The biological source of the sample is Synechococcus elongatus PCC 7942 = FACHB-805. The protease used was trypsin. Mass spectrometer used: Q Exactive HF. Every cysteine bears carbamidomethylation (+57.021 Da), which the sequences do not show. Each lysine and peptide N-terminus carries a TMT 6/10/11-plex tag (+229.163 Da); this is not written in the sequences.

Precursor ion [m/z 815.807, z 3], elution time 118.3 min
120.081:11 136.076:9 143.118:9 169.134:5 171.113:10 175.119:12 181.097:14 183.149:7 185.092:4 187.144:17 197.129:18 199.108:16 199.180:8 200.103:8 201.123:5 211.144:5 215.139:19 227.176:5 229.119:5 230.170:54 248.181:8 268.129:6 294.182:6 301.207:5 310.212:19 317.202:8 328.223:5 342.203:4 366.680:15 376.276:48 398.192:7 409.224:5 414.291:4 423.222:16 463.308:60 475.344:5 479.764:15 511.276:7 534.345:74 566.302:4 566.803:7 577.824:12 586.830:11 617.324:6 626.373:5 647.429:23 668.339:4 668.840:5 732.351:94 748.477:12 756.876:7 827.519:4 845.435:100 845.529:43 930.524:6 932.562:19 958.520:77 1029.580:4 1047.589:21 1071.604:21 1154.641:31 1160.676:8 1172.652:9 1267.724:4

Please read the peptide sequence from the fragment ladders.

The precursor appears at m/z 815.807 with charge 3+; its neutral mass is 2444.399 Da.

y ions: C-terminus first, starting mass water plus a proton (19.018):
y1 376.276: +357.258 = K(+229.16)
y2 463.308: +87.032 = S
y3 534.345: +71.037 = A
y4 647.429: +113.084 = L/I
y5 748.477: +101.048 = T
y6 845.529: +97.052 = P
y7 932.562: +87.033 = S
y8 1047.589: +115.027 = D
y9 1160.676: +113.087 = L/I
Difference between MH+ and the last y ion: 1284.73 = a gap, not read here

Starting from a proton (1.007), the b series reads from the N-terminus:
b1 317.202: +316.195 = S with the terminal +229.16
b3 617.324: +300.122 = a gap that may be H + Y, or N + W (this step gives no order)
b4 732.351: +115.027 = D
b5 845.435: +113.084 = L/I
b6 958.520: +113.085 = L/I
b7 1071.604: +113.084 = L/I
b8 1172.652: +101.048 = T

Across the two ladders, b 1172.652 to the complement of y 1160.676: 113.09 = L/I

So far the sequence reads S<300.122>DLLLTLLDSPTLASK, with masses in place of the unread parts. L is written for L/I.

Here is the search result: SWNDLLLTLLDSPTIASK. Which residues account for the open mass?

The gap of 300.122 is WN, calculated 300.122.
Its calculated mass is 2444.393 Da, and the precursor gives 2444.399.

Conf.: 99%
Labelled peaks: 376.276 (y1), 463.308 (y2), 534.345 (y3), 647.429 (y4), 748.477 (y5), 845.529 (y6), 932.562 (y7), 1047.589 (y8), 1160.676 (y9), 317.202 (b1), 617.324 (b3), 732.351 (b4), 845.435 (b5), 958.520 (b6), 1071.604 (b7), 1172.652 (b8), 827.519 (y6-H2O), 1029.580 (y8-H2O), 1154.641 (b8-H2O), 1267.724 (b9-H2O), 930.524 (a6), 171.113 (internal-PT-CO), 181.097 (internal-PT-H2O), 185.092 (internal-SP), 187.144 (internal-LT-CO), 197.129 (internal-LT-H2O), 199.108 (internal-PT), 199.180 (internal-LL-CO), 201.123 (internal-DL-CO), 215.139 (internal-LT), 227.176 (internal-LL), 229.119 (internal-DL), 310.212 (internal-LLT-H2O), 328.223 (internal-LLT), 342.203 (internal-DLL), 230.170 (cleaved tag)